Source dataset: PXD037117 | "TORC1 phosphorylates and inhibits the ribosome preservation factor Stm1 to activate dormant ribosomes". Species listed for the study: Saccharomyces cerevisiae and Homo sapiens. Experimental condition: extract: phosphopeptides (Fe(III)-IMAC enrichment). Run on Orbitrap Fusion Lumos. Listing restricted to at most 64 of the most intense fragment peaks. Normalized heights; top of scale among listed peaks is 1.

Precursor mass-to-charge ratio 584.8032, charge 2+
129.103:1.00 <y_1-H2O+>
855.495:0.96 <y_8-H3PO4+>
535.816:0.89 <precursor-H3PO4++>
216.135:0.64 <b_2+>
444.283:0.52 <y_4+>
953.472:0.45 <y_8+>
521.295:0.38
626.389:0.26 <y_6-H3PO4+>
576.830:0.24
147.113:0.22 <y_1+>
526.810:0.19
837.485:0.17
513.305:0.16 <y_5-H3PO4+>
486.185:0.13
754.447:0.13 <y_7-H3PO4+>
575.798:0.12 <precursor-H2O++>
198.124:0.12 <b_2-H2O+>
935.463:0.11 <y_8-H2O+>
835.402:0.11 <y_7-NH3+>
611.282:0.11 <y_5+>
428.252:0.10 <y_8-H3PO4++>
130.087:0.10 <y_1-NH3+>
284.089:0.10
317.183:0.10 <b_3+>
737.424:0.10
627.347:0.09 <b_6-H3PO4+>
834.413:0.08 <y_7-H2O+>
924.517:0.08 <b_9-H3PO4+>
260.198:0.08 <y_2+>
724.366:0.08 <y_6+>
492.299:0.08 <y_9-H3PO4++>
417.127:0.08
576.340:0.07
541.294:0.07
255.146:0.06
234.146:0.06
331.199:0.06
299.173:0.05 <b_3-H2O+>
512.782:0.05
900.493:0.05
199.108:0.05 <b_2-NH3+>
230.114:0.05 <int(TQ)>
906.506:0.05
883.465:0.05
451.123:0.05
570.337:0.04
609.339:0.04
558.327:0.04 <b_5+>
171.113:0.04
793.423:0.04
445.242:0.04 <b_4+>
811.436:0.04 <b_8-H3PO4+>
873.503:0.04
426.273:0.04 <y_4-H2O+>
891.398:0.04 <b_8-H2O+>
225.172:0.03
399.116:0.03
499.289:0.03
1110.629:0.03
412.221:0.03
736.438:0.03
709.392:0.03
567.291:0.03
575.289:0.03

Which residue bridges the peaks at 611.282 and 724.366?
Difference 113.084, in line with leucine or isoleucine (L/I) (residue mass 113.084).

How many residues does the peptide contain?
10 residues long.

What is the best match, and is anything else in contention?
SKTQLS[Phospho]PSIK
Match probability: 0.99

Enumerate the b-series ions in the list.
b2, b3, b4 and b5.

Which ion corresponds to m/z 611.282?
Ion: y_5+. m/z: 611.282. Corresponds to the last 5 residues (SPSIK), charge 1+.

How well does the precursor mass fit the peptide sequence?
The calculated m/z comes out at 584.8023, for an error of +1.5 ppm.